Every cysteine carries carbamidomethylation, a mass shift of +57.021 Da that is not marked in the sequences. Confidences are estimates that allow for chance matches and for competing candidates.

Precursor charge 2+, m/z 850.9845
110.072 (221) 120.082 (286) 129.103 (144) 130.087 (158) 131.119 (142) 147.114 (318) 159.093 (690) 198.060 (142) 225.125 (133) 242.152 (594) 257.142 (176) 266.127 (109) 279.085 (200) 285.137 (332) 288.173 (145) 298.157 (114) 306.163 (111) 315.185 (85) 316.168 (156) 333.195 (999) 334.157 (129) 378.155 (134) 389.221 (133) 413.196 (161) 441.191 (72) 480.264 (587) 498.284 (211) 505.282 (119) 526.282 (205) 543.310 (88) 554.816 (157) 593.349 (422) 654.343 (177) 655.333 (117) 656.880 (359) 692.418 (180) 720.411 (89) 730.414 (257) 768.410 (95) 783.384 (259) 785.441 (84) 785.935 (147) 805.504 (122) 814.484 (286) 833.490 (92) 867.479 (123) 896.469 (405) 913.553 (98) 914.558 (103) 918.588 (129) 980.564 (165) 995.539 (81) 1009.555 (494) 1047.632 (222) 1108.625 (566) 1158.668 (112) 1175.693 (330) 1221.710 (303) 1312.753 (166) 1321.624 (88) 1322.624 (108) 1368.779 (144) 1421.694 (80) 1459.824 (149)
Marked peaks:
* 147.114 = y1 +K
* 333.195 = y2 +W
* 480.264 = y3 +F
* 593.349 = y4 +L
* 692.418 = y5 +V
* 805.504 = y6 +L
* 918.588 = y7 +L
* 1047.632 = y8 +E
* 1175.693 = y9 +Q
* 1312.753 = y10 +H
* 656.880 = y10 2+
* 1459.824 = y11 +F
* 730.414 = y11 2+
* 242.152 = b2 +IQ
* 389.221 = b3 +F
* 526.282 = b4 +H
* 654.343 = b5 +Q
* 783.384 = b6 +E
* 896.469 = b7 +L
* 1009.555 = b8 +L
* 505.282 = b8 2+
* 1108.625 = b9 +V
* 554.816 = b9 2+
* 1221.710 = b10 +L
* 1368.779 = b11 +F
* 129.103 = y1-H2O
* 130.087 = y1-NH3
* 315.185 = y2-H2O
* 316.168 = y2-NH3
* 1158.668 = y9-NH3
* 785.441 = y12-H2O 2+
* 785.935 = y12-NH3 2+
* 225.125 = b2-NH3
* 498.284 = a4
* 257.142 = int FH-CO
* 266.127 = int HQ
* 285.137 = int FH
* 306.163 = int FW-CO
* 334.157 = int FW
* 413.196 = int QFH
* 110.072 = immonium H
* 120.082 = immonium F
* 159.093 = immonium W
Peptide: IQFHQELLVLFWK, 99%
Modified residues: none | Calculated mass: 1699.9450 Da | Matched intensity: 81% | Order taken from the database: I1-Q2

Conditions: Taxonomy: Homo sapiens. Cleaved with trypsin. Method used for fragmentation: HCD.